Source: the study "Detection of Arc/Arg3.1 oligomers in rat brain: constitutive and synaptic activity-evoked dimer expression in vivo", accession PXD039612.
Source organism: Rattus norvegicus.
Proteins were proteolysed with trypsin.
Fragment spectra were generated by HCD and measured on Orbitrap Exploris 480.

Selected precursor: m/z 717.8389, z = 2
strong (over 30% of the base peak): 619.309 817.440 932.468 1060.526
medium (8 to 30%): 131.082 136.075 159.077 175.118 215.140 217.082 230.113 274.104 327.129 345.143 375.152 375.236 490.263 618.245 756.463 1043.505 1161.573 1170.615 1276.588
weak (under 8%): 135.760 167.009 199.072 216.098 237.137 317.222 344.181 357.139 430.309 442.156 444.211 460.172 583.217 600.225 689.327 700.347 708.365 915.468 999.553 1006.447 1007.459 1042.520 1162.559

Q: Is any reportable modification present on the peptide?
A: No modifications to list.

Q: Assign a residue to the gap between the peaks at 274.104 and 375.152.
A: Measured gap 101.048 versus residue mass 101.048: a match to threonine (T).

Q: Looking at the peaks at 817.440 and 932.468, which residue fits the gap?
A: The match is aspartate (D): gap 115.028, residue mass 115.027.

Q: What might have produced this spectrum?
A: SADTQDVVEDSLR - secure, 99%

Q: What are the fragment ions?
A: {"131.082": "a2", "159.077": "b2", "175.118": "y1", "199.072": "int DT-H2O", "217.082": "int DT", "230.113": "int TQ", "274.104": "b3", "327.129": "int DTQ-H2O", "345.143": "int DTQ", "357.139": "b4-H2O", "375.152": "b4", "375.236": "y3", "444.211": "int TQDV", "490.263": "y4", "600.225": "b6-H2O", "618.245": "b6", "619.309": "y5", "817.440": "y7", "932.468": "y8", "1042.520": "y9-H2O", "1043.505": "y9-NH3", "1060.526": "y9", "1161.573": "y10", "1276.588": "y11"}